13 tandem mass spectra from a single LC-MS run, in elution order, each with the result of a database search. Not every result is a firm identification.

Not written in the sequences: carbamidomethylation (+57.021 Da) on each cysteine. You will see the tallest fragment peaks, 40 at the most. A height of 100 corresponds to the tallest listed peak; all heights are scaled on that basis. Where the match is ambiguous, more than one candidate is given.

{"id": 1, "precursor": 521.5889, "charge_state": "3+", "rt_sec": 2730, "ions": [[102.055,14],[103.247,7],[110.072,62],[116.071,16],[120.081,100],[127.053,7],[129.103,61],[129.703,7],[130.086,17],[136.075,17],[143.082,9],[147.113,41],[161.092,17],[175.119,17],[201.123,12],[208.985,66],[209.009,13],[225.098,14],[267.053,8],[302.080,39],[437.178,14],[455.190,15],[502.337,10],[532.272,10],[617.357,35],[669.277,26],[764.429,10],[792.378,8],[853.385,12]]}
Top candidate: HSETVDEFDKNLK with an M+1 precursor (0.99)
Peaks accounted for:
120.08  imm(F)
110.07  imm(H)
129.10  y1-H2O
147.11  y1
617.36  y5
669.28  b6
130.09  y1-NH3
455.19  b4
102.06  imm(E)
225.10  b2
437.18  b4-H2O
201.12  int TV
764.43  y6
502.34  y4

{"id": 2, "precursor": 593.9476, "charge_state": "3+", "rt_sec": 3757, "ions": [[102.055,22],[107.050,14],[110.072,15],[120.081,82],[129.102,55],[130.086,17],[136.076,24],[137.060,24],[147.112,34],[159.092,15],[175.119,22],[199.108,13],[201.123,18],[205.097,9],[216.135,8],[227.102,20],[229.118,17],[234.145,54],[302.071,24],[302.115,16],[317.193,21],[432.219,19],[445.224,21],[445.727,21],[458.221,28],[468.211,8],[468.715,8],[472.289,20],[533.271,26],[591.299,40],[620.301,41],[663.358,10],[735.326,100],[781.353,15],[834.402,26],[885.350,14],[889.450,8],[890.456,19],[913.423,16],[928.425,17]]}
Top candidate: QKWEPEFVDSTDAAR with an M+1 precursor (0.90); alternatively Q(deam)KWEPEFVDSTDAAR (0.10)
The extra dalton could be deamidation or an isotope peak.
Peaks accounted for (best match):
735.33  y7
120.08  b2-H2O^2
620.30  y6
834.40  y8
533.27  y5
175.12  y1
102.06  imm(E)
317.19  y3
432.22  y4
928.43  b7-NH3
781.35  b6-NH3
159.09  imm(W)

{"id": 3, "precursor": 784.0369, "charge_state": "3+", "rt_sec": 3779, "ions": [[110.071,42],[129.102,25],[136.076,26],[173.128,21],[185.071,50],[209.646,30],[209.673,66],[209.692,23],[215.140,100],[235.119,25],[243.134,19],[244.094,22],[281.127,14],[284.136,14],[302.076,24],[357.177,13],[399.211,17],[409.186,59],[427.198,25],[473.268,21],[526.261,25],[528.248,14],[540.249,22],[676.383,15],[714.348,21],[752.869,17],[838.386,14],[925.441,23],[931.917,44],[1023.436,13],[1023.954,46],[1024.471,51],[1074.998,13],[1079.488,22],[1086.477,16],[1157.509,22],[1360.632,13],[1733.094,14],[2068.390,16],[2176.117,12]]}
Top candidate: HPLTNLCNELADEQSVEHSR with an M+1 precursor (0.90)
Peaks accounted for:
110.07  imm(H)
235.12  b2
1157.51  y10
540.25  b9^2
1079.49  b9
714.35  y6
399.21  y3
1086.48  y9
676.38  b6
528.25  y4
1360.63  b12-H2O
357.18  int NEL

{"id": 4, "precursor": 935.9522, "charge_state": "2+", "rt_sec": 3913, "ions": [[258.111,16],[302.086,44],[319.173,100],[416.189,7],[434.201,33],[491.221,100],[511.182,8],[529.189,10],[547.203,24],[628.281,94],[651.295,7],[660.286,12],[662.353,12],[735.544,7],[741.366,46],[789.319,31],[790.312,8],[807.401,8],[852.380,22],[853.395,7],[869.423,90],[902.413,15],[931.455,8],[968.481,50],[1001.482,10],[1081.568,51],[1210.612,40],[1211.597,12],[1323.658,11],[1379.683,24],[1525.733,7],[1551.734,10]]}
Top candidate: AADSSDLELVQLHGN(deam)GSR with an M+1 precursor (0.85)
Peaks accounted for:
319.17  y3
491.22  y5
628.28  y6
869.42  y8
1081.57  y10
968.48  y9
741.37  y7
1210.61  y11
434.20  y4
789.32  b8
547.20  b6
1379.68  b13
258.11  b3
902.41  b9
660.29  b7
662.35  y12^2
1551.73  b15
1001.48  b10
529.19  b6-H2O
416.19  y4-H2O

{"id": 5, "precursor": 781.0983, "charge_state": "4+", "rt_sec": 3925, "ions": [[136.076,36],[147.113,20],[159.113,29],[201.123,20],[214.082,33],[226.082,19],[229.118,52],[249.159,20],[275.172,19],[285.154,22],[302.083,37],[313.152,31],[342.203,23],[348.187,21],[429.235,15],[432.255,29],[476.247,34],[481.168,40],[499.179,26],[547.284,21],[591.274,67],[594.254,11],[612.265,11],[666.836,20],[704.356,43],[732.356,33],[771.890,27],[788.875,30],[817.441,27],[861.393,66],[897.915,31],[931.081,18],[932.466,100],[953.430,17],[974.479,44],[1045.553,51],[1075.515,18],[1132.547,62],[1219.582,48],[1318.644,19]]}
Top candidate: GSSVYSDSTWQQSMPHHQSSNELDGLSR with an M+1 precursor (0.60)
Peaks accounted for:
136.08  imm(Y)
214.08  b3-H2O
313.15  b4-H2O
897.92  y16^2
788.88  y14^2
432.26  y4
547.28  y5
953.43  y17-NH3^2

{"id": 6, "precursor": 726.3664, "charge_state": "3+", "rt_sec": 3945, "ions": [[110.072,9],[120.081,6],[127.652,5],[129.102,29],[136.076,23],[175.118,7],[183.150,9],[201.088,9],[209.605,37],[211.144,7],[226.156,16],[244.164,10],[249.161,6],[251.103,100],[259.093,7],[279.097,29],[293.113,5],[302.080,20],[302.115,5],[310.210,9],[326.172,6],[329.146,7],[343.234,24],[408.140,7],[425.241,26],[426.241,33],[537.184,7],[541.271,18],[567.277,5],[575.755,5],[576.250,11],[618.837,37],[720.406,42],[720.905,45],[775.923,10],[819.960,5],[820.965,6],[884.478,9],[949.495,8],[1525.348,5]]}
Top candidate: DYEEAQPEVQRPGLGYPKV with an M+2 precursor (0.90)
Peaks accounted for:
251.10  a2
720.91  y13^2 M+1
720.41  y13^2
279.10  b2
343.23  y3
136.08  imm(Y)
775.92  y14-NH3^2
884.48  y16^2
408.14  b3
537.18  b4
329.15  int EAQ
326.17  int PEV
819.96  y15^2

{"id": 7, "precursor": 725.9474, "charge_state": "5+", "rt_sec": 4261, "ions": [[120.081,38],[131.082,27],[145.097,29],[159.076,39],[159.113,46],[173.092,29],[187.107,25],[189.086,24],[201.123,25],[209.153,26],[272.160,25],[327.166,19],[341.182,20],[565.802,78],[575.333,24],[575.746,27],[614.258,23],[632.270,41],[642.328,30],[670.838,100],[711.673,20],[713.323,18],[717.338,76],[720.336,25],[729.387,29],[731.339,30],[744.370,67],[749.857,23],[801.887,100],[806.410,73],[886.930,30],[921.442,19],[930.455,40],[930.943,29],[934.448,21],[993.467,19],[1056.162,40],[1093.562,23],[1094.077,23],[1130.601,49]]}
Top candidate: TAGCELVSTGCSSEPQVHLPPSAEPDGDIHVHLK with an M+1 precursor (0.60)
Peaks accounted for:
565.80  y10^2
806.41  y15^2
1130.60  y10
632.27  b6
731.34  b7
145.10  a2
729.39  y20^3
173.09  b2
575.33  int PQVHL
1093.56  y20^2
614.26  b6-H2O
713.32  b7-H2O

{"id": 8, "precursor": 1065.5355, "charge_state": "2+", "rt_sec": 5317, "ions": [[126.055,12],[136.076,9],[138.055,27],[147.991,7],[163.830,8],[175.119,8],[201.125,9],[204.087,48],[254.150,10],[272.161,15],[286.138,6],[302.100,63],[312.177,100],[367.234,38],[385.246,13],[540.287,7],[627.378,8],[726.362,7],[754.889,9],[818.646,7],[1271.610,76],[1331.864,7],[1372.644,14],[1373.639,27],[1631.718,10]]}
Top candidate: ALSILEETPSSDTMLLDHR with an M+2 precursor (0.90)
Peaks accounted for:
312.18  y2
1271.61  y11
367.23  b4-H2O
1373.64  y12 M+1
272.16  b3
1372.64  y12
385.25  b4
254.15  b3-H2O
201.13  int LS
175.12  y1
627.38  b6
540.29  y4
286.14  int TPS

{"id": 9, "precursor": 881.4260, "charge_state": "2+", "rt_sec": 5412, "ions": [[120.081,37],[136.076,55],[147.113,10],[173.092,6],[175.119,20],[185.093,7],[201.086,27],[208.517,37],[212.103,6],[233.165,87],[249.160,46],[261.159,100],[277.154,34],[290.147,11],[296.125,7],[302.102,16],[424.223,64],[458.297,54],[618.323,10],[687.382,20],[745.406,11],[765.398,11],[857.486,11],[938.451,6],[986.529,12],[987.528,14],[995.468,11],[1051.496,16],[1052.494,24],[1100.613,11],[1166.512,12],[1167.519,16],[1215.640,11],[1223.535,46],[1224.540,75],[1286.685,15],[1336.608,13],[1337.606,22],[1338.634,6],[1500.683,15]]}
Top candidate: FIYLGDGGGDFCPTLK with an M+2 precursor (0.99)
Peaks accounted for:
261.16  b2
233.17  a2
1224.54  y12 M+1
424.22  b3
136.08  imm(Y)
458.30  y4
1223.54  y12
249.16  int IY-CO
120.08  imm(F)
277.15  int IY
1052.49  y10 M+1
1337.61  y13 M+1
1051.50  y10
1167.52  y11 M+1
1336.61  y13
1166.51  y11
765.40  y6
147.11  y1
618.32  y5

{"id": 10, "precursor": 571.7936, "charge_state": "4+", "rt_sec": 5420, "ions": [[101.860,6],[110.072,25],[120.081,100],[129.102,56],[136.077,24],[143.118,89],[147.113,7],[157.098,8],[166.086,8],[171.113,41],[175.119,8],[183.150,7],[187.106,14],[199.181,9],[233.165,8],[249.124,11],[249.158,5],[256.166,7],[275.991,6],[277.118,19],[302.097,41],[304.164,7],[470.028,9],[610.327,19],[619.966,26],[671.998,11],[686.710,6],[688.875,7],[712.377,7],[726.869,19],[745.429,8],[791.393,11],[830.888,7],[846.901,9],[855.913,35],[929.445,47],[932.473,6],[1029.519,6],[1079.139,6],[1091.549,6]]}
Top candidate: GLVGVFEESFKETDKEEALR with an M+1 precursor (0.90)
Peaks accounted for:
120.08  imm(F)
143.12  a2
129.10  int VG-CO
929.45  y15^2
171.11  b2
855.91  y14^2
619.97  y15^3
726.87  y12^2
277.12  int FE
791.39  y13^2
249.12  int FE-CO
672.00  y17^3
846.90  y14-H2O^2
157.10  int VG
175.12  y1
304.16  int GVF
256.17  int VGV

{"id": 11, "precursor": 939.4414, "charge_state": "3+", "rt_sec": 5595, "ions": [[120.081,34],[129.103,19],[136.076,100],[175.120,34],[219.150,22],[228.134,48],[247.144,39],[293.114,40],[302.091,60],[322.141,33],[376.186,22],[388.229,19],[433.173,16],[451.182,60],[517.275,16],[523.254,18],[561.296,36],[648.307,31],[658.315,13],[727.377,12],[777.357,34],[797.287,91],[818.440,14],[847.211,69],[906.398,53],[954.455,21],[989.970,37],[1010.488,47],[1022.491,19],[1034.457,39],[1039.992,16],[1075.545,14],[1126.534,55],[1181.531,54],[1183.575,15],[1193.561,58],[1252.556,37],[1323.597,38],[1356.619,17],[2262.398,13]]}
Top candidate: SAYELSSVAGNADKVAAFQEEMENVR with an M+1 precursor (0.99)
Peaks accounted for:
136.08  imm(Y)
451.18  b4
1126.53  y21^2
1181.53  y9
906.40  y7
228.13  int VAG
293.11  int YE
1034.46  y8
1323.60  y11
1252.56  y10
989.97  y18^2
175.12  y1
120.08  imm(F)
777.36  y6
322.14  b3
648.31  y5
954.46  y17^2
388.23  y3
517.28  y4
433.17  b4-H2O

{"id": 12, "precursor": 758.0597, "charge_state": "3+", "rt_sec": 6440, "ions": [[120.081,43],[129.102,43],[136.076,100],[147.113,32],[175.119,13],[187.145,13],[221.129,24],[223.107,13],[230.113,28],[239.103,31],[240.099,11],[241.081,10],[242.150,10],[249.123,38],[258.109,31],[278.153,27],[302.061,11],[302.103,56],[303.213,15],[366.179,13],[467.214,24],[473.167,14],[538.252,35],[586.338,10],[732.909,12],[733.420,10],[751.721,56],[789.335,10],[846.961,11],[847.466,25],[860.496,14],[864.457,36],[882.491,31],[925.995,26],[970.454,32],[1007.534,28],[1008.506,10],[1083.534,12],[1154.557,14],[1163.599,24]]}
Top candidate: QEYSAEVIESFKQEVLLMK with an M+1 precursor (0.90)
From protein: non-specific serine/threonine protein kinase (At3g06620, Q9C902)
Residues: 526-544
Organism: Arabidopsis thaliana
Peaks accounted for:
136.08  imm(Y)
751.72  parent-H2O^3
129.10  y1-H2O
120.08  imm(F)
147.11  y1
258.11  b2
882.49  y15^2
230.11  a2
1007.53  y17^2
278.15  y2
926.00  y16^2
847.47  y14^2 M+1
860.50  y7
732.91  y12^2
846.96  y14^2
240.10  b2-H2O
241.08  b2-NH3
789.34  b7-H2O

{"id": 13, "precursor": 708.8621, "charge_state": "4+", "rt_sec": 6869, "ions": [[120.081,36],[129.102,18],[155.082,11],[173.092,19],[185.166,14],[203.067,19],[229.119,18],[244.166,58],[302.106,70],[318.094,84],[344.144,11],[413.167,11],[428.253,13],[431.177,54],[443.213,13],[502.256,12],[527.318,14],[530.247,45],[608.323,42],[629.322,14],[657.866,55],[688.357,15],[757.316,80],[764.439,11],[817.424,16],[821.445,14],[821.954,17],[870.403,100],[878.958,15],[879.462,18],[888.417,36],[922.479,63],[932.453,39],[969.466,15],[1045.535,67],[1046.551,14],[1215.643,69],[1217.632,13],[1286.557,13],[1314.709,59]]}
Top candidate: EAMEKGELVSDDLVVGIIDEAMNKPK with an M+2 precursor (0.90)
Peaks accounted for:
870.40  b8-H2O
318.09  int SDD
757.32  b7-H2O
1215.64  y11
1045.54  y9
922.48  y17^2
1314.71  y12
244.17  y2
657.87  y12^2
431.18  int SDDL
608.32  y11^2
932.45  y8
888.42  b8
173.09  a2
203.07  int SD
229.12  int DL
879.46  y16^2 M+1
129.10  y1-H2O
821.95  y15^2 M+1
817.42  y7
969.47  b9-H2O
878.96  y16^2
821.45  y15^2
443.21  int DDLV
1286.56  b12-H2O
428.25  int KGEL
344.14  int DDL

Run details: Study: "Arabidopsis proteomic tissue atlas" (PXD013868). The material is from Arabidopsis thaliana. Atlas of the proteome and phosphoproteome of 30 tissues of Arabidopsis thaliana Col-0, with protein complex profiling by size-exclusion chromatography in leaf, flower and root, and a seed protein chase experiment with cycloheximide or MG132 over 8 to 24 h. Each sample was deeply fractionated offline, so runs are fractions of samples. Sample details: strain: Columbia-0; genotype: wild type. Proteolysis: trypsin. Tandem mass spectra were obtained on Q Exactive HF by means of HCD fragmentation.